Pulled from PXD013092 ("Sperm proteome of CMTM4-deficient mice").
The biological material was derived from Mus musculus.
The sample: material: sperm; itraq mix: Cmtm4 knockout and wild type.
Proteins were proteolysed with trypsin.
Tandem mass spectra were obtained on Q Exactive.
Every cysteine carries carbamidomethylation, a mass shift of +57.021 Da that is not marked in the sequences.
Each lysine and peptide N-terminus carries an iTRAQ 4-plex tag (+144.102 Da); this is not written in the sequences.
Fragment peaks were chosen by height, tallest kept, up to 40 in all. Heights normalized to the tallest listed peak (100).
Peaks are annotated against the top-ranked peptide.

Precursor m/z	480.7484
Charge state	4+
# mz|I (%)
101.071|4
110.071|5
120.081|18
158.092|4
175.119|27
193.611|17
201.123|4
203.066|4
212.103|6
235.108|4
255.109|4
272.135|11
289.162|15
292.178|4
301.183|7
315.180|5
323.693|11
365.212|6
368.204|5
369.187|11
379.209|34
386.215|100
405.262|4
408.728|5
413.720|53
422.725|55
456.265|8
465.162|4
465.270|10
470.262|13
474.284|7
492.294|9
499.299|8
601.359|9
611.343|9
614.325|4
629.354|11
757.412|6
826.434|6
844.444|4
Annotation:
y1	175.119
y2	289.162
y3	386.215
y3++	193.611
y4	499.299
y5	614.325
b1	292.178
b2	405.262
b3	492.294
b4	629.354
b4++	315.180
b5	757.412
b5++	379.209
b6	844.444
b6++	422.725
y1-NH3	158.092
y2-NH3	272.135
y3-H2O	368.204
y3-NH3	369.187
b3-H2O	474.284
b4-H2O	611.343
b6-H2O	826.434
b6-H2O++	413.720
b7-H2O++	470.262
a4	601.359
int. LS	201.123
int. SD	203.066
int. PN	212.103
int. FS	235.108
int. FSDD	465.162
immonium Q	101.071
immonium H	110.071
immonium F	120.081
Candidate: FLSHQSIFSDDLPNR
Est. probability: 0.99
Modifications: only the fixed ones; Calculated mass: 1918.9659 Da; Precursor mass error: -0.7 ppm; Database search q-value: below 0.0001; Source protein: Flavin-containing monooxygenase (Gm4846, B2RWH8); Residues: 278-292; Protein's organism: Mus musculus; Measured neutral mass: 1918.964 Da; Order taken from the database: I7-D10